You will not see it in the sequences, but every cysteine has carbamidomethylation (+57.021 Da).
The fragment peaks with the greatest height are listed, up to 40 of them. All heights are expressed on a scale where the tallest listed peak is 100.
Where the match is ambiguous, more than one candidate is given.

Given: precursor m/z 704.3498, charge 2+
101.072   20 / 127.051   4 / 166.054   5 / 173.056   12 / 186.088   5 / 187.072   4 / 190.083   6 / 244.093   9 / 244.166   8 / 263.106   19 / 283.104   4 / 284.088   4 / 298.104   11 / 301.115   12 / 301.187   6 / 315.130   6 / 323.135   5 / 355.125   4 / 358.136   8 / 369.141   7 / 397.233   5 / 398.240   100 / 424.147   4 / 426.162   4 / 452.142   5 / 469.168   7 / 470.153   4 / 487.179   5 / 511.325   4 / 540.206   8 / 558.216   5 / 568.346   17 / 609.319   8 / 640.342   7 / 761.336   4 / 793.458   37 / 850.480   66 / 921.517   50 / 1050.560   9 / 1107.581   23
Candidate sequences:
- GDQGEAGPQGLPGPK - secure
Molecular formula: C59H94N18O22
Monoisotopic mass: 1406.6790 Da
Matched intensity: 84%
Bonds covered: 11 of 14
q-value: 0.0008
Measured neutral mass: 1406.685 Da
Identified fragments: 244.166 (y2); 301.187 (y3); 398.240 (y4); 511.325 (y5); 568.346 (y6); 793.458 (y8); 397.233 (y8++); 850.480 (y9); 921.517 (y10); 1050.560 (y11); 1107.581 (y12); 173.056 (b2); 301.115 (b3); 358.136 (b4); 487.179 (b5); 558.216 (b6); 609.319 (y13-H2O++); 283.104 (b3-H2O); 284.088 (b3-NH3); 469.168 (b5-H2O); 470.153 (b5-NH3); 540.206 (b6-H2O); 186.088 (internal-QG); 187.072 (internal-GE); 244.093 (internal-DQ); 315.130 (internal-QGE); 101.072 (imm Q)

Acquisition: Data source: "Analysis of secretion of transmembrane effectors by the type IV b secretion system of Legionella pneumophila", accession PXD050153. The material is from Legionella pneumophila. The peptides result from digestion with trypsin. Fragment spectra were generated by HCD and measured on Q Exactive.